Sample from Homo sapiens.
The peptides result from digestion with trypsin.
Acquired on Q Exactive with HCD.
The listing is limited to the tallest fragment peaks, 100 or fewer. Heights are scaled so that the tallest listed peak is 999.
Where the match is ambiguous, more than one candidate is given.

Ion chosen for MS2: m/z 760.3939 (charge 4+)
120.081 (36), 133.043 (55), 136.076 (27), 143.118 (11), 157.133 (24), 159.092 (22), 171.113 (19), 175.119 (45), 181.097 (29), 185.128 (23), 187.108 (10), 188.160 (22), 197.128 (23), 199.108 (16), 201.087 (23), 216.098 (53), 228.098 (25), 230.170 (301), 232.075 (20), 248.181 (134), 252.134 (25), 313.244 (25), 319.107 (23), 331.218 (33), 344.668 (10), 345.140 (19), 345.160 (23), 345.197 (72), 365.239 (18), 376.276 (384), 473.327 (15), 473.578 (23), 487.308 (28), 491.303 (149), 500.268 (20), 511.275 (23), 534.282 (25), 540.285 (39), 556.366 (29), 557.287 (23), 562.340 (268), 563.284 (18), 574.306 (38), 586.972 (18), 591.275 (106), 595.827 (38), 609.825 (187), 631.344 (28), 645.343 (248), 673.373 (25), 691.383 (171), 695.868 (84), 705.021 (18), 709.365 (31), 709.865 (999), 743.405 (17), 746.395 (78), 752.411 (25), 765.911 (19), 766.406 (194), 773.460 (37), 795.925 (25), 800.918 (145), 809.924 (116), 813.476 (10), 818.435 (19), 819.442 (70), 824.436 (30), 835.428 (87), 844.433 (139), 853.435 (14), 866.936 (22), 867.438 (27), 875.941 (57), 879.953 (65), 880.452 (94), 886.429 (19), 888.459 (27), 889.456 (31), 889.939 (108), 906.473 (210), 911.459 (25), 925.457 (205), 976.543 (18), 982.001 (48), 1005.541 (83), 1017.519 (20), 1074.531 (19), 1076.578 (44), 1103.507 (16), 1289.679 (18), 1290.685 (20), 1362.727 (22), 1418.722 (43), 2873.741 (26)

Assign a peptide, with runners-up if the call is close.
[+229.1629]-DNRVVYGGGAAEISC[+57.0215]ALAVSQEADK[+229.1629]
Assignment confidence: 99%
Alternative assignments: none

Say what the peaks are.
376.276,y1
491.303,y2
562.340,y3
691.383,y4
819.442,y5
906.473,y6
1005.541,y7
1076.578,y8
345.197,b1
813.476,b5
976.543,b6
574.306,b9^2+
609.825,b10^2+
1289.679,b11
645.343,b11^2+
1418.722,b12
709.865,b12^2+
766.406,b13^2+
809.924,b14^2+
889.939,b15^2+
925.457,b16^2+
982.001,b17^2+
1017.519,b18^2+
673.373,y4-H2O
888.459,y6-H2O
866.936,y14-NH3^2+
800.918,b14-H2O^2+
143.118,internal AV-CO
157.133,internal AL-CO
171.113,internal AV
185.128,internal AL
187.108,internal VS
201.087,internal AE
216.098,internal SQ
232.075,internal C[+57.0215]A
319.107,internal SC[+57.0215]A
345.140,internal SQE
345.160,internal C[+57.0215]AL
133.043,imm C(cam)
136.076,imm Y
230.170,cleaved tag
867.438,y14-NH3^2+ isotope
1290.685,b11 isotope

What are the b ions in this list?
b1, b5, b6, b9, b10, b11, b12, b13, b14, b15, b16, b17 and b18.